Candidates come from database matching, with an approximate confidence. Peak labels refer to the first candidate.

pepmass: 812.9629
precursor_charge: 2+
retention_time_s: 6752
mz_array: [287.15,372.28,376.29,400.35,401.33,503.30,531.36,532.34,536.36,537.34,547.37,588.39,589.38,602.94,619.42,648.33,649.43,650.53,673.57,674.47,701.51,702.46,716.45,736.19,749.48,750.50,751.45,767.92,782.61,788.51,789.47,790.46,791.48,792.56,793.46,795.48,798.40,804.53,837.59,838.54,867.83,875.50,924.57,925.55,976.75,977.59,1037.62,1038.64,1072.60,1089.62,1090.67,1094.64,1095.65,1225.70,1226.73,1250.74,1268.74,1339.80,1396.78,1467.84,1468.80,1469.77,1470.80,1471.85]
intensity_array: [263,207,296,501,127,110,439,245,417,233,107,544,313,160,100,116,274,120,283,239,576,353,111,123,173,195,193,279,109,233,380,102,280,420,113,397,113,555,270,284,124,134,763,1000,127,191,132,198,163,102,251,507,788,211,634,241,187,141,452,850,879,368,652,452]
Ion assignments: b1 = 287.15, a2 = 372.28, y1 = 376.29, b2 = 400.35, b2 M+1 = 401.33, a3 = 503.30, b3 = 531.36, y2 = 536.36, b4 = 588.39, y3 = 649.43, y3 M+1 = 650.53, b5 = 701.51, y4 = 750.50, b6 = 788.51, y5 = 837.59, b7 = 875.50, y6 = 924.57, y7 = 1037.62, b9 = 1089.62, y8 = 1094.64, y9 = 1225.70
Leading candidate: [+229.1629]-GLMGISSTLC[+57.0215]K[+229.1629]
Posterior probability: 0.99
Other candidates: -
Calculated mass: 1623.9094 Da | Precursor error: +1.1 ppm | Intensity explained: 32% | Bond coverage: 10 of 10 | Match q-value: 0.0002 | Protein: NF-kappa-B inhibitor epsilon (NFKBIE, O00221) | Residues: 448-458 | Taxon: Homo sapiens

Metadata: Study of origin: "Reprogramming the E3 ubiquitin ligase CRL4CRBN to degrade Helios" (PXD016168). The sample material stems from Homo sapiens. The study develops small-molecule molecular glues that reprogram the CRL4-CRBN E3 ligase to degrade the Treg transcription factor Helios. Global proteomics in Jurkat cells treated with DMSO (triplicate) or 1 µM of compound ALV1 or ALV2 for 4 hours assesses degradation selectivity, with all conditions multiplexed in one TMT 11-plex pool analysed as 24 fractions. Sample conditions: run type: fraction series; strain: Jurkat; material: cells; health: T-cell acute lymphoblastic leukemia cell line; time: 4 hours; tmt channels: vehicle (DMSO) x3, ALV1 1 µM, ALV2 1 µM; fraction: 23. Digestion protease: trypsin. Fragmentation: CID; instrument: Orbitrap Fusion Lumos. Fragment masses are of low resolution, good to about 0.5 m/z.